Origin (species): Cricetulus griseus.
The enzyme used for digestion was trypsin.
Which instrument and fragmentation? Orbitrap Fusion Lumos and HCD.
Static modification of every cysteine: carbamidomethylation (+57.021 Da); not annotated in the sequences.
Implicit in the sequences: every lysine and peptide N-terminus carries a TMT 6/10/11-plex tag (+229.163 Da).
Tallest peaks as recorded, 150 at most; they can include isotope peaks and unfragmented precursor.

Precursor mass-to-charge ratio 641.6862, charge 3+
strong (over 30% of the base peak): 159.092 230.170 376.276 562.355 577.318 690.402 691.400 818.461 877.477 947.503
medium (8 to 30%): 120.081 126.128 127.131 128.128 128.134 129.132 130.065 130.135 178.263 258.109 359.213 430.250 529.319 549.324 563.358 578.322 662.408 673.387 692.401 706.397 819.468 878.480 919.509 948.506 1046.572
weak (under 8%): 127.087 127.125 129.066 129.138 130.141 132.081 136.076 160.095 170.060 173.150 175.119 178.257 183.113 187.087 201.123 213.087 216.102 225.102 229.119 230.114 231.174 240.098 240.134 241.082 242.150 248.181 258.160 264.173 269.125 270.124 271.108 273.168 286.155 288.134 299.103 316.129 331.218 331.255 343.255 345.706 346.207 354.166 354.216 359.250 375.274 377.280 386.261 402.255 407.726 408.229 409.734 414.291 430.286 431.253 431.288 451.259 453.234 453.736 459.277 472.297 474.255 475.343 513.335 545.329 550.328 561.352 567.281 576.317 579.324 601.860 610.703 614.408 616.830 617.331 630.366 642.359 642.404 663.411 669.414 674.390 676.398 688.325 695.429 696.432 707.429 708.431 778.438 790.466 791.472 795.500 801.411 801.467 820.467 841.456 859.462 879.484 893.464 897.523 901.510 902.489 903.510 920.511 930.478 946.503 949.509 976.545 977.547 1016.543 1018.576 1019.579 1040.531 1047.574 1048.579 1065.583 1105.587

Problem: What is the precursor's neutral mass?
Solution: That works out to 1922.037 Da: (m/z − 1.00728) × 3.

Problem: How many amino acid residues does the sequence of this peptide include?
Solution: Length: 11 residues.

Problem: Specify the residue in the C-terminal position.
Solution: Residue: lysine (K).

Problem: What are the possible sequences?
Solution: EAFLQEVWEWK
Confidence in the match: 99%

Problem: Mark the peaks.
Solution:
| m/z | ion |
|---|---|
| 577.318 | b3 |
| 562.355 | y2 |
| 947.503 | b6 |
| 690.402 | b4 |
| 376.276 | y1 |
| 691.400 | b4 isotope |
| 159.092 | imm. W |
| 818.461 | b5 |
| 877.477 | y4 |
| 230.170 | tag ion |
| 948.506 | b6 isotope |
| 127.131 | reporter |
| 430.250 | b2 |
| 130.135 | reporter |
| 128.134 | reporter |
| 578.322 | b3 isotope |
| 819.468 | b5 isotope |
| 563.358 | y2 isotope |
| 1046.572 | b7 |
| 129.132 | reporter |
| 126.128 | reporter |
| 878.480 | y4 isotope |
| 359.213 | b1 |
| 128.128 | reporter |
| 692.401 | b4 2nd isotope |
| 919.509 | a6 |
| 549.324 | a3 |
| 120.081 | imm. F |
| 258.109 | int. QE |
| 673.387 | y3-H2O |
| 662.408 | a4 |
| 1047.574 | b7 isotope |
| 790.466 | a5 |
| 377.280 | y1 isotope |
| 920.511 | a6 isotope |
| 242.150 | int. LQ |
| 316.129 | int. WE |
| 1018.576 | a7 |
| 129.138 | reporter |
| 331.218 | a1 |
| 160.095 | imm. W isotope |
| 127.125 | reporter |
| 201.123 | int. EV-CO |
| 402.255 | a2 |
| 976.545 | y5 |
| 130.141 | reporter |
| 288.134 | int. WE-CO |
| 431.253 | b2 isotope |
| 949.509 | b6 2nd isotope |
| 240.098 | int. QE-H2O |
| 674.390 | y3-H2O isotope |
| 930.478 | b6-NH3 |
| 791.472 | a5 isotope |
| 273.168 | y2-NH3²⁺ |
| 286.155 | int. VW |
| 550.328 | a3 isotope |
| 663.411 | a4 isotope |
| 977.547 | y5 isotope |
| 1019.579 | a7 isotope |
| 231.174 | tag ion isotope |
| 258.160 | int. VW-CO |
| 545.329 | y2-NH3 |
| 579.324 | b3 2nd isotope |
| 1105.587 | y6 |
| 359.250 | y1-NH3 |
| 229.119 | int. EV |
| 230.114 | int. QE-CO |
| 820.467 | b5 2nd isotope |
| 879.484 | y4 2nd isotope |
| 1048.579 | b7 2nd isotope |
| 859.462 | y4-H2O |

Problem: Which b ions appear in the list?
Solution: b1, b2, b3, b4, b5, b6 and b7.

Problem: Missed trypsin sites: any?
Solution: It has none.

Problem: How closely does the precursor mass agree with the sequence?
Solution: A theoretical m/z of 641.6854 puts the error at +1.2 ppm.

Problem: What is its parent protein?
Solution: U6 snRNA-associated Sm-like protein LSm2 (H671_1g2778, A0A061IM03), residues 634 to 644; number of other genes with the same peptide: 1.